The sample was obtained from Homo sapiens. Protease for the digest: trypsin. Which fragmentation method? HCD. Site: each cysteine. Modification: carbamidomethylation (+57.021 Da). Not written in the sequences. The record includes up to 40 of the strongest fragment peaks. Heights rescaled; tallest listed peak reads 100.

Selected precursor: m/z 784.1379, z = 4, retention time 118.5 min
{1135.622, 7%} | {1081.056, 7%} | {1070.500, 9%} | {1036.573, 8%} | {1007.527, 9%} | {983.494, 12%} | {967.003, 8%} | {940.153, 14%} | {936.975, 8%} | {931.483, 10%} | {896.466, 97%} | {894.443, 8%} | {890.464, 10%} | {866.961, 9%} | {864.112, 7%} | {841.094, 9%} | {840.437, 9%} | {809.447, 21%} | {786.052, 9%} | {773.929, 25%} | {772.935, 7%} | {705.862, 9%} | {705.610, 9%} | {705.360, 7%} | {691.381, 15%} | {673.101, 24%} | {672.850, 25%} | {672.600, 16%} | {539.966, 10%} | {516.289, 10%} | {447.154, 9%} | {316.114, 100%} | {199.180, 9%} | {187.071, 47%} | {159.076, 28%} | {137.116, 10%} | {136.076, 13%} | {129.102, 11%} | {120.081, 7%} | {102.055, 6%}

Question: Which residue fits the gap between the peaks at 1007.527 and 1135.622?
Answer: The peaks are 128.095 apart, matching lysine (K) with residue mass 128.095.

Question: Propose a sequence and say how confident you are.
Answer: DAEMPATEKDLAEDAPWKKIQQNTFTR
Conf.: 99%

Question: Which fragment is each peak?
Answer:
102.055,imm E
120.081,imm F
159.076,a2
187.071,b2
316.114,b3
447.154,b4
516.289,y12^3
539.966,y13^3
705.360,y24^4
705.610,y24^4 M+1
705.862,y24^4 M+2
773.929,y12^2
809.447,y13^2
840.437,y21^3
864.112,y22^3
866.961,y14^2
894.443,y7
896.466,y23^3
931.483,y15^2
940.153,y24^3
967.003,y16^2
1007.527,y8
1081.056,y18^2
1135.622,y9